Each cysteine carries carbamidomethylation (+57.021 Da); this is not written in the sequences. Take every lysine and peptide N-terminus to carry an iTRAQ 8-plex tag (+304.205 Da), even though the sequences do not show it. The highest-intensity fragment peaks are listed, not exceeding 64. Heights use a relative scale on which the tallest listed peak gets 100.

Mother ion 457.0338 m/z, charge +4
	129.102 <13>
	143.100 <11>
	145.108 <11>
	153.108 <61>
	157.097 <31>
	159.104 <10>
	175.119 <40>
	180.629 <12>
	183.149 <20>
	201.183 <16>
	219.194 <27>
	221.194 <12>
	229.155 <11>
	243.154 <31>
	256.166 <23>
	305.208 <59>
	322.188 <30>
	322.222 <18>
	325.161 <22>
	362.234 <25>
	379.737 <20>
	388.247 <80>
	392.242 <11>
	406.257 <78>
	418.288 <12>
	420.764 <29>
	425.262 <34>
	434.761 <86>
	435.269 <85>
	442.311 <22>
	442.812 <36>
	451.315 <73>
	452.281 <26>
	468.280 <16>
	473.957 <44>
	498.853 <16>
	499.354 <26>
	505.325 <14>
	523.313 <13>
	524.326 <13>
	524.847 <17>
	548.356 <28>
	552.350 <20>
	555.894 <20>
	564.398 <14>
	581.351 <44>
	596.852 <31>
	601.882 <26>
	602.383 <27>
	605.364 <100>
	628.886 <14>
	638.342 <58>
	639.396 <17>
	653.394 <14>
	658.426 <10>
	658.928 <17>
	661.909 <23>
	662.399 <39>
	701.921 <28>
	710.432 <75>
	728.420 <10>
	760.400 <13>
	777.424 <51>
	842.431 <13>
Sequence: TPLKDNLLFR
Chance of being right: 0.99
Modifications: only the fixed ones | Formula: C70[13C]14H141N21[15N]2O21 | Monoisotopic mass: 1824.1083 Da | Precursor mass error: -1.2 ppm | Share of listed intensity explained: 37% | Backbone bonds with an ion: 9 of 9 | Order not fixed by the main ion series: none
Fragment annotation: 175.119 y1 | 322.188 y2 | 435.269 y3 | 548.356 y4 | 662.399 y5 | 777.424 y6 | 605.364 y7^2 | 661.909 y8^2 | 710.432 y9^2 | 473.957 y9^3 | 406.257 b1 | 524.847 b4^2 | 639.396 b6^2 | 760.400 y6-NH3 | 596.852 y7-NH3^2 | 653.394 y8-NH3^2 | 701.921 y9-NH3^2

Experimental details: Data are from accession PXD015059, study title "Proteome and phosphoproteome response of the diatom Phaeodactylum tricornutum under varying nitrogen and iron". Sample source (organism): Phaeodactylum tricornutum. Conditions of this sample: material: cells. Cleaved with trypsin. MS used: LTQ Orbitrap Velos.